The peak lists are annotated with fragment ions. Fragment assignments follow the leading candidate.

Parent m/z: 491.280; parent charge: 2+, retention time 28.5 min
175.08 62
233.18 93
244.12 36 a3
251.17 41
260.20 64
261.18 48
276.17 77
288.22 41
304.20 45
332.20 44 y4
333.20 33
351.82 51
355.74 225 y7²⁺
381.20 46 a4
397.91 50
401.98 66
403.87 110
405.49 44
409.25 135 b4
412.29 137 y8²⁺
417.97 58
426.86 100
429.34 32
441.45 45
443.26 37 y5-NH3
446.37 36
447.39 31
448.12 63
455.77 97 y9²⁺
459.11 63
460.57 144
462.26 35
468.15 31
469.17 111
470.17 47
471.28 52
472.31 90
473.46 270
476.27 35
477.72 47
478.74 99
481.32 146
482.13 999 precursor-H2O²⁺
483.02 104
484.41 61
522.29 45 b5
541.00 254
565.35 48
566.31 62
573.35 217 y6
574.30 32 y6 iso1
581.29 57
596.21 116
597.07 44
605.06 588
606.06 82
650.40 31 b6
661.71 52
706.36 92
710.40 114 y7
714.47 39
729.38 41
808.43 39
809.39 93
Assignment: ASLHIQGGAK
Reliability: near certain, 99%
PTMs: none
Molecular formula: C42H72N14O13
Share of listed intensity explained: 35%
Bond coverage: 6 of 9
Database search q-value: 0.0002
Precursor neutral mass: 980.545 Da
Order not fixed by the main ion series: G7-K10

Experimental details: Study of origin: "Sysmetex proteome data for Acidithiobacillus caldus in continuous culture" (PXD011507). The origin of the sample is Acidithiobacillus caldus. Experimental condition: strain: DSM 8584; genome: GCF_000175575.2; setting: axenic continuous culture, 38 °C; medium: Mackintosh basal salt medium with 5 mM potassium tetrathionate, pH 2.0. The protease used was trypsin. The mass spectrometer used was LTQ Orbitrap Elite, with CID as the fragmentation method. MS2 resolution: low (0.5 m/z tolerance).